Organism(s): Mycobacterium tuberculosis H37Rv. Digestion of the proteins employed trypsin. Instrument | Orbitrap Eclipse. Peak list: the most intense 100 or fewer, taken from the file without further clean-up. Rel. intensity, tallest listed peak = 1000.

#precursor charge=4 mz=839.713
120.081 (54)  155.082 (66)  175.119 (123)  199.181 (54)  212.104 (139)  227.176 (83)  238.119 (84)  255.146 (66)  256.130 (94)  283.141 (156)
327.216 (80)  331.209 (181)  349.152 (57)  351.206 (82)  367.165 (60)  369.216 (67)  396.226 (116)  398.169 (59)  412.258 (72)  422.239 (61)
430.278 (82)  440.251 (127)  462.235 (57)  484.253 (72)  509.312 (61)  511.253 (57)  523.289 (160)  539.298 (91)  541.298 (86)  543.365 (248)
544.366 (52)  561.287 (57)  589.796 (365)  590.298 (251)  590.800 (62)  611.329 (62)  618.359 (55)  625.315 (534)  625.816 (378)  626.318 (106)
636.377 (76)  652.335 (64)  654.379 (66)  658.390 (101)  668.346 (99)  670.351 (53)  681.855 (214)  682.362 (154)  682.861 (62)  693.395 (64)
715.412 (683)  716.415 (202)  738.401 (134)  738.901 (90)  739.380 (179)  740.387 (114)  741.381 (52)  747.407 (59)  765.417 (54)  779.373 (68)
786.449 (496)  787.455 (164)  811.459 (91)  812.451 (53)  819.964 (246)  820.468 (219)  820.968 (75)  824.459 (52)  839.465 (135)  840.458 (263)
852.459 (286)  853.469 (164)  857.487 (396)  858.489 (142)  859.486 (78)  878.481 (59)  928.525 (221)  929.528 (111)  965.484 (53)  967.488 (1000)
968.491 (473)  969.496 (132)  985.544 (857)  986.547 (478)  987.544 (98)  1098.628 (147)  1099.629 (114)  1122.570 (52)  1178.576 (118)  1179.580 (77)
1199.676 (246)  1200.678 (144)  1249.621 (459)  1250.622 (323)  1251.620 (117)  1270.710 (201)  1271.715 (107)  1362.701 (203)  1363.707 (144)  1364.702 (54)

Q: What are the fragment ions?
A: 155.082 = internal PG, 175.119 = y1+, 199.181 = internal LL-CO, 212.104 = internal PGG, 227.176 = internal LL, 238.119 = internal PGT-H2O, 256.130 = internal PGT, 283.141 = internal PGGA, 327.216 = b3+, 331.209 = y3+, 369.216 = internal PGTL, 396.226 = internal PGGAL, 430.278 = y4+, 440.251 = internal PGTLA, 484.253 = b9++, 509.312 = internal PGGALL, 539.298 = b5+, 541.298 = internal PGTLAT, 543.365 = y5+, 544.366 = y5+ isotope, 561.287 = b11++, 589.796 = b12++, 590.298 = b12++ isotope, 590.800 = b12++ 2nd isotope, 625.315 = b13++, 625.816 = b13++ isotope, 626.318 = b13++ 2nd isotope, 658.390 = y6+, 668.346 = b6+, 681.855 = b14++, 682.362 = b14++ isotope, 682.861 = b14++ 2nd isotope, 715.412 = y7+, 716.415 = y7+ isotope, 738.401 = b15++, 738.901 = b15++ isotope, 739.380 = b7+, 740.387 = b7+ isotope, 786.449 = y8+, 787.455 = y8+ isotope, 811.459 = y18-NH3++, 819.964 = y18++, 820.468 = y18++ isotope, 820.968 = y18++ 2nd isotope, 824.459 = a8+, 852.459 = b8+, 853.469 = b8+ isotope, 857.487 = y9+, 858.489 = y9+ isotope, 859.486 = y9+ 2nd isotope, 928.525 = y10+, 929.528 = y10+ isotope, 967.488 = b9+, 968.491 = b9+ isotope, 969.496 = b9+ 2nd isotope, 985.544 = y11+, 986.547 = y11+ isotope, 987.544 = y11+ 2nd isotope, 1098.628 = y12+, 1099.629 = y12+ isotope, 1178.576 = b12+, 1179.580 = b12+ isotope, 1199.676 = y13+, 1200.678 = y13+ isotope, 1249.621 = b13+, 1250.622 = b13+ isotope, 1251.620 = b13+ 2nd isotope, 1270.710 = y14+, 1271.715 = y14+ isotope, 1362.701 = b14+, 1363.707 = b14+ isotope, 1364.702 = b14+ 2nd isotope

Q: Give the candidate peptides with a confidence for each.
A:
1) RGIPDEAIDPGGALLLEPGTLATLGAAAGDLVGVR | very strong

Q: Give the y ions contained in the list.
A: y1, y3, y4, y5, y6, y7, y8, y9, y10, y11, y12, y13, y14 and y18.

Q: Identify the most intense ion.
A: It is b9+ at m/z 967.488: the first 9 residues (RGIPDEAID), charge 1+.